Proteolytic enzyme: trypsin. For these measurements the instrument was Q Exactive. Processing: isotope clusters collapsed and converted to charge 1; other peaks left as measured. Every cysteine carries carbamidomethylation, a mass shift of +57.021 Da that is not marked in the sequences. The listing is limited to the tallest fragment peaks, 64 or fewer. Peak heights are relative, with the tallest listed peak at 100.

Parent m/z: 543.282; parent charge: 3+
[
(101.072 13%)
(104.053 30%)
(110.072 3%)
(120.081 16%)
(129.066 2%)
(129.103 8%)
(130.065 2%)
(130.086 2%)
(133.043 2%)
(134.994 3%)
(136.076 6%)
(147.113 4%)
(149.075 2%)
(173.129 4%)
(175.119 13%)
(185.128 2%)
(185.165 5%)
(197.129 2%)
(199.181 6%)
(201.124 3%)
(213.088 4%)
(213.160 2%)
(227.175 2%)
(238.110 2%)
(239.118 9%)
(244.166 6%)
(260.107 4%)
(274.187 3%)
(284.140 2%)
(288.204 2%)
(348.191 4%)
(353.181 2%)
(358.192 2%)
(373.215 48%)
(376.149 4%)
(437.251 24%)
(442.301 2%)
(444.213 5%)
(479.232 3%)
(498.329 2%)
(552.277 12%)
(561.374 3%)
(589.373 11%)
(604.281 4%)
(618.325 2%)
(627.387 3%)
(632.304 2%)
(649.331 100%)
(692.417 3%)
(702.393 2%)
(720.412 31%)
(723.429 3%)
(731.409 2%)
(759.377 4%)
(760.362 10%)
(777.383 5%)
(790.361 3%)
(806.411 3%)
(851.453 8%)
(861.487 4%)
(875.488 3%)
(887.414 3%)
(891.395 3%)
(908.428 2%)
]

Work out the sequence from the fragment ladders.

Precursor: m/z 543.282; charge: 3+; neutral mass: 1626.824 Da.

y series, reading in from the C-terminus, initial value water plus a proton (19.018):
y1 175.119: +156.101 = R
y2 274.187: +99.068 = V
y3 437.251: +163.064 = Y
y4 552.277: +115.026 = D
y5 649.331: +97.054 = P
y6 777.383: +128.052 = Q
y7 908.428: +131.045 = M
Spacing between the final y ion and MH+: 719.40 = a gap (residues unknown)

The b ions, taken from the N-terminus, build up from a proton (1.007):
b? 442.301: +441.294 = a gap (residues unknown)
b? 589.373: +147.072 = F
b? 720.412: +131.039 = M
b? 851.453: +131.041 = M

Result: <gap 441.294>FMMQPDYVR, incomplete where a mass is shown.

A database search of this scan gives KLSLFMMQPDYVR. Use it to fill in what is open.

The gap of 441.294 is KLSL, calculated 441.295.
Its calculated mass is 1626.826 Da, and the precursor gives 1626.824.

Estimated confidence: 0.99
Assigned peaks:
y1 175.12
y2 274.19
y3 437.25
y4 552.28
y5 649.33
y6 777.38
y7 908.43
b4 442.30
b5 589.37
b6 720.41
b7 851.45
y5-NH3 632.30
y6-H2O 759.38
y6-NH3 760.36
y7-NH3 891.40
b6-H2O 702.39
a5 561.37
a6 692.42
internal LS-CO 173.13
internal LS 201.12
internal PD 213.09
internal MQ 260.11
internal SLF 348.19
internal PDY 376.15
internal SLFM 479.23
immonium Q 101.07
immonium M 104.05
immonium F 120.08
immonium Y 136.08